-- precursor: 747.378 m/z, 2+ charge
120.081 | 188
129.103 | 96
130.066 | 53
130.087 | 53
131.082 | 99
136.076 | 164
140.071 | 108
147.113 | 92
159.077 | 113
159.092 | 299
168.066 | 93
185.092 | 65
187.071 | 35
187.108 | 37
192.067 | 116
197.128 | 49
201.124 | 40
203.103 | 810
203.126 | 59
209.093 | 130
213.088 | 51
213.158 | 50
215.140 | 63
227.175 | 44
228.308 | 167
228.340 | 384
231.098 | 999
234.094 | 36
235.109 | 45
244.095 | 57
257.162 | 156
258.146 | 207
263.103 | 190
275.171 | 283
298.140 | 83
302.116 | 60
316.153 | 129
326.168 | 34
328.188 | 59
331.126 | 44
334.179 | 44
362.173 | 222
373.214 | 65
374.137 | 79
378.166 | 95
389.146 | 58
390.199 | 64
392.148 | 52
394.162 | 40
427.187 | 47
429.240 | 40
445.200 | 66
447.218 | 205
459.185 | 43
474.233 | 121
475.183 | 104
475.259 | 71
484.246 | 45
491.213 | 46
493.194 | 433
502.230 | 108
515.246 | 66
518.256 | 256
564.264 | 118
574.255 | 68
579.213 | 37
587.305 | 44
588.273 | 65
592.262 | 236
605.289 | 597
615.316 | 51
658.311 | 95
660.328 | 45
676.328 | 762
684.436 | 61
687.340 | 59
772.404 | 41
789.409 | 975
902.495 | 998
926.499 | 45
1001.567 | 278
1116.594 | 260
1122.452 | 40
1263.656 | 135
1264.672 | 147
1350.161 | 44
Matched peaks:
147.113	y(1)
275.171	y(2)
390.199	y(3)
447.218	y(4)
518.256	y(5)
605.289	y(6)
676.328	y(7)
789.409	y(8)
902.495	y(9)
1001.567	y(10)
1116.594	y(11)
1263.656	y(12)
231.098	b(2)
378.166	b(3)
493.194	b(4)
592.262	b(5)
129.103	y(1)-H2O
130.087	y(1)-NH3
257.162	y(2)-H2O
258.146	y(2)-NH3
658.311	y(7)-H2O
213.088	b(2)-H2O
475.183	b(4)-H2O
574.255	b(5)-H2O
687.340	b(6)-H2O
203.103	a(2)
564.264	a(5)
131.082	internal AS-CO
159.077	internal AS
213.158	internal VI
227.175	internal IL
235.109	internal FD-CO
244.095	internal DQ
263.103	internal FD
328.188	internal DVI
331.126	internal SAGD
362.173	internal FDV
374.137	internal EFD-H2O
392.148	internal EFD
475.259	internal FDVI
491.213	internal EFDV
120.081	imm F
Assignment: TEFDVILASAGDQK
Estimated confidence: near certain, 99%
Modified residues: none
Chemical formula: C65H104N16O24
Theoretical neutral mass: 1492.7409 Da
Explained intensity: 73%
Bonds covered: 12 of 13
Protein's organism: Kingella kingae
Neutral mass: 1492.741 Da
Order taken from the database: T1-E2

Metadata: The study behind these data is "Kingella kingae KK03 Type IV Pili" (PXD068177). The sample material stems from Kingella kingae PYKK081. Proteomic identification of proteins in purified type IV pili from wild-type Kingella kingae strain KK03, used to find the minor pilins that make up the pilus. A single pilus preparation was analysed; the rest of the study used genetics, adherence, motility and transformation assays. Sample details: strain: KK03; genotype: wild type; material: purified type IV pili; medium: chocolate agar. Proteolysis: trypsin. The instrument was Orbitrap Exploris 480.